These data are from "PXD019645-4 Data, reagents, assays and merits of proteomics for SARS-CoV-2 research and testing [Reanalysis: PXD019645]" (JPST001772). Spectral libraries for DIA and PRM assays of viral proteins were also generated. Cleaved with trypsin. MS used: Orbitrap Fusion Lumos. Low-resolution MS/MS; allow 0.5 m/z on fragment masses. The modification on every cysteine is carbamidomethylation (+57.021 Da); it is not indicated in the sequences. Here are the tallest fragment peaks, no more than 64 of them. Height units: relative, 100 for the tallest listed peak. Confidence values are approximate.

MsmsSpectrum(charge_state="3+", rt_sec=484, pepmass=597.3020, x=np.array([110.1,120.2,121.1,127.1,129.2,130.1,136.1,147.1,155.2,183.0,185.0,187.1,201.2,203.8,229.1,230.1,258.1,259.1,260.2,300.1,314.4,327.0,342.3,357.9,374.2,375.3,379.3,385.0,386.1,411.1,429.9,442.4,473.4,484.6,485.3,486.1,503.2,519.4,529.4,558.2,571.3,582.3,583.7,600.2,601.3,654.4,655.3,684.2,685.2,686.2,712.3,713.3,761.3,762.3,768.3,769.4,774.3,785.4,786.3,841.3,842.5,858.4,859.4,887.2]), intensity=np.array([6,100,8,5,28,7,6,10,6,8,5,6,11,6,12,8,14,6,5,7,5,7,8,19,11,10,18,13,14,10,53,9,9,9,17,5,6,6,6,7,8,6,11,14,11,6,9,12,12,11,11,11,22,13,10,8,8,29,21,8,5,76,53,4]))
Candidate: LDEKNNAFPCQVNIK - confident
Chemical formula: C77H124N22O25S; Share of listed intensity explained: 53%; Bond coverage: 10 of 14; Observed mass: 1788.884 Da; Order not shown by the fragments: L1-D2, E3-N5, N13-I14
Peak labels: 120.2 [immonium F] | 147.1 [y1] | 229.1 [b2] | 357.9 [b6^2+] | 374.2 [y3] | 429.9 [y7^2+] | 473.4 [y4] | 503.2 [y8^2+] | 582.3 [b5-H2O] | 600.2 [b5] | 601.3 [y5] | 761.3 [y6] | 762.3 [y6 isotope] | 768.3 [b7-NH3] | 785.4 [b7] | 841.3 [y7-NH3] | 842.5 [y7-NH3 isotope] | 858.4 [y7] | 859.4 [y7 isotope]